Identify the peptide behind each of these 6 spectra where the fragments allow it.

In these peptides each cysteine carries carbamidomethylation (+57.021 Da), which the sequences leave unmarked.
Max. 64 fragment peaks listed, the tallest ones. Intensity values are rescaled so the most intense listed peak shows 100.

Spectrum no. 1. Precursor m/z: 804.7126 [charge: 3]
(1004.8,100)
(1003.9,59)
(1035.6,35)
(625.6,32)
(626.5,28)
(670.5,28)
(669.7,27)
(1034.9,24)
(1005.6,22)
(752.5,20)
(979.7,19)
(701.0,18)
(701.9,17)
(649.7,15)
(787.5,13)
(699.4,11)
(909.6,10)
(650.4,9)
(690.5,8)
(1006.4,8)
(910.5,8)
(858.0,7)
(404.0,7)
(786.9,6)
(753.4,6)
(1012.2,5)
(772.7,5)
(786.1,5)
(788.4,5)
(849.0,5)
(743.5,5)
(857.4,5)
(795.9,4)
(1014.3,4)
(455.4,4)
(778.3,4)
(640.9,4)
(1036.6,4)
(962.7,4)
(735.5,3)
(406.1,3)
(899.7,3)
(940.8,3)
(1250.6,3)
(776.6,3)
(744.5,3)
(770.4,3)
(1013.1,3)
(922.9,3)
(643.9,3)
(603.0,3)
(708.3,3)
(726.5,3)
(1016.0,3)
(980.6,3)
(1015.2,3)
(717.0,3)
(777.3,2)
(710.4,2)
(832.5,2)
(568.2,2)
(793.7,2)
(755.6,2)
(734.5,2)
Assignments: no assignments
Candidate peptides: no reliable match

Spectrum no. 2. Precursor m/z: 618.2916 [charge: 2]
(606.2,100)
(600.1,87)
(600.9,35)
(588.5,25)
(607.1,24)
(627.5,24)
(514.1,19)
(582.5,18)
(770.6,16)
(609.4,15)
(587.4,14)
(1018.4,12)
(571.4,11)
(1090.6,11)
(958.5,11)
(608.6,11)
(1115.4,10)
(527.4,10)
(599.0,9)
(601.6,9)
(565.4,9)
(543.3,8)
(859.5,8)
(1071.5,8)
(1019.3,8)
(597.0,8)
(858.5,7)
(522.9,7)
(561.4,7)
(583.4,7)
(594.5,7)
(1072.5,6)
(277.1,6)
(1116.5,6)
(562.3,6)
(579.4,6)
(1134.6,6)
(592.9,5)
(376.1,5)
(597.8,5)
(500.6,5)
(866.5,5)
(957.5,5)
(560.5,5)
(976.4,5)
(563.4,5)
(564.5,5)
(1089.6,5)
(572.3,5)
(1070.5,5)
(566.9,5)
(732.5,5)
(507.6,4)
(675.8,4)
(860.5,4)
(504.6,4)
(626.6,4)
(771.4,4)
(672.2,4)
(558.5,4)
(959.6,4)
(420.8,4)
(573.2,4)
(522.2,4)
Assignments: no assignments
Candidate peptides: unidentified

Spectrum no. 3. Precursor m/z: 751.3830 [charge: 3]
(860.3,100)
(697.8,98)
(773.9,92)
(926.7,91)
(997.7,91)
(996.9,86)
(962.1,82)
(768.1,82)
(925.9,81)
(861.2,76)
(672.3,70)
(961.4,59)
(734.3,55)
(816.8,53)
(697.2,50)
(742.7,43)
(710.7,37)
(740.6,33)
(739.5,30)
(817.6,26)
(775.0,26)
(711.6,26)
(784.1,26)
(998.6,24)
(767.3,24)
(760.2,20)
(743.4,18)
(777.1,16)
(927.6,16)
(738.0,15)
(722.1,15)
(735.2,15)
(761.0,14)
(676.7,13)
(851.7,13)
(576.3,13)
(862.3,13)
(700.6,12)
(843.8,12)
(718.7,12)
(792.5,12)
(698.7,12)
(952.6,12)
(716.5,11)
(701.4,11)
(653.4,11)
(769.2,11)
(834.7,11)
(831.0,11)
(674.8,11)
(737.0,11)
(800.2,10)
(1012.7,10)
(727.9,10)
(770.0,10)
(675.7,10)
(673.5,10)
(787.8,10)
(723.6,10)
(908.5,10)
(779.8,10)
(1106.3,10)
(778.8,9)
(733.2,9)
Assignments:
* 674.8 = y12^2+
* 710.7 = y13^2+
* 760.2 = y14^2+
* 816.8 = y15^2+
* 860.3 = y16^2+
* 925.9 = y17^2+
* 996.9 = y19^2+
* 697.2 = y20^3+
* 734.3 = b7
* 961.4 = y18^2+ or b19^2+
* 735.2 = b7 13C
Candidate peptides:
- YPAAMSLVANTVALTCNSGRR, probability 85%
- none of these, probability 15%
PTMs: only the fixed ones
Molecular formula: C94H158N30O30S2
Mass error: +3.1 ppm
Bond coverage: 8 of 20

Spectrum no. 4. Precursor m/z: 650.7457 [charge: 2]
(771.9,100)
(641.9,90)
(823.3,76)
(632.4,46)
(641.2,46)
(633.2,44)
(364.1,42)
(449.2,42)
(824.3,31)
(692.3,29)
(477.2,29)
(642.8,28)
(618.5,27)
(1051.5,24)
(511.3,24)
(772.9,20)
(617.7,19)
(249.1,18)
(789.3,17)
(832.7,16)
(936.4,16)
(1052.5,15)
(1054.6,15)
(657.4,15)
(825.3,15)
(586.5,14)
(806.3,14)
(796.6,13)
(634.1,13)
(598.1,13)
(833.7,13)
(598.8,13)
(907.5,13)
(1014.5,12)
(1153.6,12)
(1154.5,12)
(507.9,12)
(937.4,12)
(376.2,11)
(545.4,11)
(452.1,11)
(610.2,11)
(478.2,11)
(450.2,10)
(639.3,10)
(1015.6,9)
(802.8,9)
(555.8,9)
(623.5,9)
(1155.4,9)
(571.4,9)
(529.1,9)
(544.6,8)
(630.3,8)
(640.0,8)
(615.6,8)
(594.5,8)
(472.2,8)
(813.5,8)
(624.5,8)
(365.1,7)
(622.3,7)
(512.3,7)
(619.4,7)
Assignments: no assignments
Candidate peptides: unknown

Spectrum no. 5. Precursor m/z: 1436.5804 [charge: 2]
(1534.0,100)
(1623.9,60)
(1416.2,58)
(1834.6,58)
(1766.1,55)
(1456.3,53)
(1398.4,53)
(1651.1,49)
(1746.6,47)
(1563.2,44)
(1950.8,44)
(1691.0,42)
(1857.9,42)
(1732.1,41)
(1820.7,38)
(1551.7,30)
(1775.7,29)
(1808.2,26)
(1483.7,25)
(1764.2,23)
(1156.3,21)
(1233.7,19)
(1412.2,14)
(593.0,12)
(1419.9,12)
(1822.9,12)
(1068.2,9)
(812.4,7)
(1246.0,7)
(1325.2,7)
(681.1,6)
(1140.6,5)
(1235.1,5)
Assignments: no assignments
Candidate peptides: none found

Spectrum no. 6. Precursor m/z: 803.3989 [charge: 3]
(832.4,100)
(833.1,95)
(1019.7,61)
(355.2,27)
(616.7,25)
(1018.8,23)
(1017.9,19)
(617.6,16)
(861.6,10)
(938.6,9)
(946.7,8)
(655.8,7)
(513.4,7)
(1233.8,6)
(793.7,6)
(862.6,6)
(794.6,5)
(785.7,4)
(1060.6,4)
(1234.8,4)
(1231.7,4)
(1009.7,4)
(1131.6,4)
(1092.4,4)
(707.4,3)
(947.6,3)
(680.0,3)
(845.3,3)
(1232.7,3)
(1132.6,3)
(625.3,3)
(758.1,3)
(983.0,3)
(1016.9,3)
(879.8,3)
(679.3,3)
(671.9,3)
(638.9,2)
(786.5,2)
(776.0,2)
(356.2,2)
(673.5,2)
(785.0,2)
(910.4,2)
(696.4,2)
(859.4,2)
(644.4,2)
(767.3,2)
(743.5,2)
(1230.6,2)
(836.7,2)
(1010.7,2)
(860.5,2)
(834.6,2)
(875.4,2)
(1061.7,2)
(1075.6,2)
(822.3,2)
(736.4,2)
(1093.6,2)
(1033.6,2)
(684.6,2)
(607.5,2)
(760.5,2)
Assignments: no assignments
Candidate peptides: no confident match

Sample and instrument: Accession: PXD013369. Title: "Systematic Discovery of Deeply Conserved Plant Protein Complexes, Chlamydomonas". This sample is of Chlamydomonas reinhardtii origin. Conditions of this sample: run type: fraction series; strain: UTEX 2337 (cell wall-less); material: whole cells; extract: nuclear extract (CelLytic PN kit); method: size exclusion fractionation (BioSep-SEC-s4000), Orbitrap Fusion; fraction: 27. The peptides result from digestion with trypsin. Fragment tolerance: 0.5 m/z.